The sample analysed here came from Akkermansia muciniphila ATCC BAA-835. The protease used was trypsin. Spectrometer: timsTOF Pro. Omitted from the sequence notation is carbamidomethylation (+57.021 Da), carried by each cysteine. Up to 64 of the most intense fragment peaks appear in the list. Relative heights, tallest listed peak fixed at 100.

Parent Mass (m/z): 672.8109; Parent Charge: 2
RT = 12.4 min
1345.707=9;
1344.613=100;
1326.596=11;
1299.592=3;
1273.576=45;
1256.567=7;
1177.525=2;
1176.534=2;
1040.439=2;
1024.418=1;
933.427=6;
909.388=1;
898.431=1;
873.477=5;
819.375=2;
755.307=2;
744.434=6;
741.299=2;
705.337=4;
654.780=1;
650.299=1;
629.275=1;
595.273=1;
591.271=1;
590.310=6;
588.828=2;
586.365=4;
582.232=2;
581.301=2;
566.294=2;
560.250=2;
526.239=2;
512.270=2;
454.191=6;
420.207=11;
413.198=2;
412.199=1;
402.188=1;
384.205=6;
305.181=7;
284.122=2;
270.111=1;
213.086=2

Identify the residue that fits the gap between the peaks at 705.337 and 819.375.
Observed difference: 114.038. Matching residue: asparagine (N). Residue mass: 114.043.

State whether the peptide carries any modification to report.
Yes. Reportable: deamidation on N10.

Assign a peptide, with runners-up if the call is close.
APGWNNDGLN(+0.98)GTK
Est. probability: 99%

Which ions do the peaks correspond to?
305.181 (y3); 420.207 (y4); 590.310 (y6); 705.337 (y7); 819.375 (y8); 933.427 (y9); 560.250 (y10++); 1176.534 (y11); 1273.576 (y12); 412.199 (b4); 526.239 (b5); 755.307 (b7); 1040.439 (b10); 1344.613 (p)

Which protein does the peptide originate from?
Ice-binding protein C-terminal domain-containing protein (Amuc_1209, B2URE9), residues 203 to 215.

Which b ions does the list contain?
b4, b5, b7 and b10.

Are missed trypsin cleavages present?
Missed sites: 0.

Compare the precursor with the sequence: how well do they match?
m/z (calc) = 672.8126; error = -2.5 ppm.